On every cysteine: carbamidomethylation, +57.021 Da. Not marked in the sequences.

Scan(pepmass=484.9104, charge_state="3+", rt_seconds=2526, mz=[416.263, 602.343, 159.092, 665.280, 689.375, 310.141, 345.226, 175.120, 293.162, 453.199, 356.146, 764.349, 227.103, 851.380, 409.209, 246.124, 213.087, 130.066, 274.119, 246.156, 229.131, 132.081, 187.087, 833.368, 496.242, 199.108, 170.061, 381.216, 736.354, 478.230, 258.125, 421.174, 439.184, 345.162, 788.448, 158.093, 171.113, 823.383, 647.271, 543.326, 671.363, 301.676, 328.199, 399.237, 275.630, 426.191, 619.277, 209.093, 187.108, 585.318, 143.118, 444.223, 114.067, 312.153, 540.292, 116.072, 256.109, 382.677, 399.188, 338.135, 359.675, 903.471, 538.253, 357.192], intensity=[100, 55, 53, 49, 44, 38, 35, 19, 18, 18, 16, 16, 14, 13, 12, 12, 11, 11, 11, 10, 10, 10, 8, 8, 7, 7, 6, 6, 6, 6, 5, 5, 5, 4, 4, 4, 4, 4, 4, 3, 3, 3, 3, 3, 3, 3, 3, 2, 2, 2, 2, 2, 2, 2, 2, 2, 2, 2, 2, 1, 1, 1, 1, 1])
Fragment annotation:
175.12  y1+
246.16  y2+
345.23  y3+
416.26  y4+
602.34  y5+
301.68  y5++
689.38  y6+
788.45  y7+
903.47  y8+
227.10  b2+
356.15  b3+
453.20  b4+
665.28  b6+
764.35  b7+
851.38  b8+
158.09  y1-NH3+
229.13  y2-NH3+
328.20  y3-NH3+
399.24  y4-NH3+
585.32  y5-NH3+
293.16  y5-NH3++
671.36  y6-H2O+
540.29  y10-H2O++
209.09  b2-H2O+
338.14  b3-H2O+
647.27  b6-H2O+
833.37  b8-H2O+
199.11  a2+
736.35  a7+
823.38  a8+
143.12  internal AV-CO
171.11  internal AV
187.11  internal VS
213.09  internal PD
246.12  internal SW-CO
256.11  internal SW-H2O
258.13  internal WA
274.12  internal SW
310.14  internal PPD
357.19  internal WAV
399.19  internal PDVS
409.21  internal PPDV
439.18  internal EPPD
444.22  internal VSWA
496.24  internal PPDVS
159.09  imm(W)
Candidate: PEEPPDVSWAVAR
Match probability: 99%
Alternative assignments: none in contention
Theoretical neutral mass: 1451.7045 Da; Bond coverage: 11 of 12; Observed mass: 1451.709 Da; Order not shown by the fragments: P1-E2

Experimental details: The sample material stems from Homo sapiens. Acquired with HCD fragmentation.